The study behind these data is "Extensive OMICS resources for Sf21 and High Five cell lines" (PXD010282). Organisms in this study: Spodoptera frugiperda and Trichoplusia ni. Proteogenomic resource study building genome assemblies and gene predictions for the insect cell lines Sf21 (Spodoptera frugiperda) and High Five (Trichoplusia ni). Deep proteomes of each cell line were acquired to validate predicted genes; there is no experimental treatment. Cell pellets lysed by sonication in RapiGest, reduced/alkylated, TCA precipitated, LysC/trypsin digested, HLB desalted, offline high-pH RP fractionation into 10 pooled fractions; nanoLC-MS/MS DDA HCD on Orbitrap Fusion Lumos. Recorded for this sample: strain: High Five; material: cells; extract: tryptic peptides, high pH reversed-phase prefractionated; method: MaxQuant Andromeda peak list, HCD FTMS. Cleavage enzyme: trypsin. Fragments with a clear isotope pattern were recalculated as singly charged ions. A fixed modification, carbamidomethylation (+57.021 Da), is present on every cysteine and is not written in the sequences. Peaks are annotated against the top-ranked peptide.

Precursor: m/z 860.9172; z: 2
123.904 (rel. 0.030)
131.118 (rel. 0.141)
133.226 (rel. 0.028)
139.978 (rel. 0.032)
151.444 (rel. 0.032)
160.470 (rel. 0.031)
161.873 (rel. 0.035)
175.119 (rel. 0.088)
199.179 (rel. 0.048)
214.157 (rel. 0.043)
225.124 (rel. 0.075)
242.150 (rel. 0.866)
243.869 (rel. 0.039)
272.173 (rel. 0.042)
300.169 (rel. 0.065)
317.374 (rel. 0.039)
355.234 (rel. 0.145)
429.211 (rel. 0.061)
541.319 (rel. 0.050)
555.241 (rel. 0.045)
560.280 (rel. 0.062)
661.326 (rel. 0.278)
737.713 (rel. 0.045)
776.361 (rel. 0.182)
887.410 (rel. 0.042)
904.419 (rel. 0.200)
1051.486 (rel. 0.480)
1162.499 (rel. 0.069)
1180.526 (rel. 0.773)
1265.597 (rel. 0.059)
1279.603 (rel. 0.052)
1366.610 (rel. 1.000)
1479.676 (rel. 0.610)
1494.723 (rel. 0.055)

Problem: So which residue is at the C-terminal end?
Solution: It is arginine (R).

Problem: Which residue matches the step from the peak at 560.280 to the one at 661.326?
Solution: Subtraction gives 101.046, which matches the residue mass of threonine (T) (101.048).

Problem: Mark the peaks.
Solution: 175.119 y(1) +R; 560.280 y(5); 661.326 y(6) +T; 776.361 y(7) +D; 904.419 y(8) +Q; 1051.486 y(9) +F; 1180.526 y(10) +E; 1366.610 y(11) +W; 1479.676 y(12) +I; 242.150 b(2) +LQ; 355.234 b(3) +I; 541.319 b(4) +W; 1162.499 y(10)-H2O; 225.124 b(2)-NH3; 214.157 a(2); 300.169 internal-IW; 429.211 internal-IWE

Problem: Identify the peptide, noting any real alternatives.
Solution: LQIWEFQDTAGQER
Match probability: 0.99